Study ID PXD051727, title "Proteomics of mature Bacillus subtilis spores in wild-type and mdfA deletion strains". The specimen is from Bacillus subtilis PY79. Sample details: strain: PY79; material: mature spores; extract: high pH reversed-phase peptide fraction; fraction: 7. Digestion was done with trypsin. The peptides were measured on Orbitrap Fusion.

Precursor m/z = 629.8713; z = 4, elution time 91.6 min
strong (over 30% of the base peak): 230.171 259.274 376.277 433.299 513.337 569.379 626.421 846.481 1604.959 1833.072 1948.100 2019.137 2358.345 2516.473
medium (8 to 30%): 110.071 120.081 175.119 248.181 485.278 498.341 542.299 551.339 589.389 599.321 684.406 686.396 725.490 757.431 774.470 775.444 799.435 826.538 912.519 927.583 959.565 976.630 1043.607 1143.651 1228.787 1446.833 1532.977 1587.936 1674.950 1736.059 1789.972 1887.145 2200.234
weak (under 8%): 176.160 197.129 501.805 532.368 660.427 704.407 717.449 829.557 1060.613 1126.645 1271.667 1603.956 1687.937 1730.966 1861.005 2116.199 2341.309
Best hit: [TMT6plex]-IK[TMT6plex]EFIRPFDLN[Deamidated]DAPLIR
Match confidence: very high
Mods: a TMT 6/10/11-plex tag on the N-terminus, a TMT 6/10/11-plex tag on K2 and deamidation on N11
Chemical formula: C112[13C]8H192N26[15N]2O30
Cleavages seen: 10 of 16
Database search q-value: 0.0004
From protein: Surfactin synthase subunit 2 (srfAB, Q04747)
Protein positions: 2187-2203
Precursor neutral mass: 2515.456 Da
Fragment ions:
ion	m/z
imm F	120.08
y1	175.12
tag ion	230.17
y4	498.34
y5	569.38
y6	684.41
y7	799.44
b3	829.56
y8	912.52
b4	976.63
b6-17	1228.79
y11	1271.67
b9-17	1587.94
b9	1604.96
y14	1687.94
b11	1833.07
b12	1948.10
b13	2019.14
b14	2116.20
prec	2516.47